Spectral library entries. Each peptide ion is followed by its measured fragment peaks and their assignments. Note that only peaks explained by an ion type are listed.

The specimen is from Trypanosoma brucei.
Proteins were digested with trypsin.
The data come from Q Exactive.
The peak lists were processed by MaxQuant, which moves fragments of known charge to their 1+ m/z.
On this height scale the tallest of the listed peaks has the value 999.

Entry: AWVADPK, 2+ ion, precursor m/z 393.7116
(129.102, 180) [y1-H2O]
(130.086, 48) [y1-NH3]
(147.113, 146) [y1]
(159.092, 134) [immonium W]
(226.155, 136) [y2-H2O]
(230.129, 273) [a2]
(244.165, 999) [y2]
(258.124, 399) [b2]
(286.142, 37) [internal VAD]
(357.192, 41) [b3]
(359.193, 33) [y3]
(430.230, 61) [y4]
(529.298, 295) [y5]
Est. probability: 99%

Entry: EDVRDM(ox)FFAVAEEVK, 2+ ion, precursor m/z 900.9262
(102.055, 39) [a1]
(120.081, 52) [immonium F]
(129.102, 165) [y1-H2O]
(130.086, 117) [y1-NH3]
(147.113, 246) [y1]
(228.171, 34) [y2-H2O]
(246.181, 222) [y2]
(330.130, 55) [internal AEE]
(357.214, 65) [y3-H2O]
(375.224, 48) [y3]
(504.264, 44) [y4]
(575.301, 87) [y5]
(1056.442, 26) [b8]
(1127.476, 84) [b9]
(1162.554, 79) [b10-CH4SO]
(1226.545, 162) [b10]
(1297.588, 46) [b11]
(1426.630, 28) [b12]
(1492.781, 474) [y13-CH4SO]
(1556.776, 543) [y13]
(1800.849, 999) [p]
Est. probability: 99%

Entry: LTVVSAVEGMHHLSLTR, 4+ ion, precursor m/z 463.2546
(102.055, 201) [immonium E]
(110.072, 775) [immonium H]
(175.119, 720) [y1]
(187.144, 334) [a2]
(197.129, 193) [b2-H2O]
(215.139, 209) [b2]
(296.196, 108) [b3-H2O]
(363.715, 177) [y6^2]
(476.282, 335) [y4]
(526.275, 145) [y9^2]
(589.368, 502) [y5]
(719.369, 188) [y13^2]
(726.427, 999) [y6]
(863.484, 673) [y7]
(1162.578, 371) [y10-H2O]
(1180.587, 236) [y10]
(1279.656, 186) [y11]
Est. probability: 99%

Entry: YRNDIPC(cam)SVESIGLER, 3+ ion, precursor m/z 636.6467
(102.056, 296) [immonium E]
(133.043, 104) [immonium C(cam)]
(136.076, 999) [immonium Y]
(158.093, 110) [y1-NH3]
(175.120, 671) [y1]
(474.268, 382) [y4]
(549.241, 643) [b4]
(587.356, 157) [y5]
(662.327, 760) [b5]
(674.387, 528) [y6]
(680.349, 159) [y12^2]
(803.428, 739) [y7]
(902.504, 118) [y8]
(988.432, 138) [b8-H2O]
(989.526, 222) [y9]
Est. probability: 99%

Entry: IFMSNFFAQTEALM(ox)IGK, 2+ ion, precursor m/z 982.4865
(101.071, 226) [immonium Q]
(120.081, 780) [immonium F]
(129.103, 340) [y1-H2O]
(143.118, 97) [internal IG-CO]
(147.113, 292) [y1]
(171.113, 59) [internal IG]
(185.128, 81) [internal AL]
(186.124, 205) [y2-H2O]
(202.083, 73) [internal SN]
(204.134, 225) [y2]
(233.165, 568) [a2]
(261.160, 999) [b2]
(317.219, 112) [y3]
(333.122, 102) [internal MSN]
(349.150, 234) [internal SNF]
(400.258, 68) [y4-CH4SO]
(464.254, 317) [y4]
(577.337, 110) [y5]
(648.377, 171) [y6]
(878.458, 237) [y8]
(1006.523, 98) [y9]
(1013.562, 101) [y10-CH4SO]
(1077.548, 280) [y10]
(1224.619, 341) [y11]
Est. probability: 99%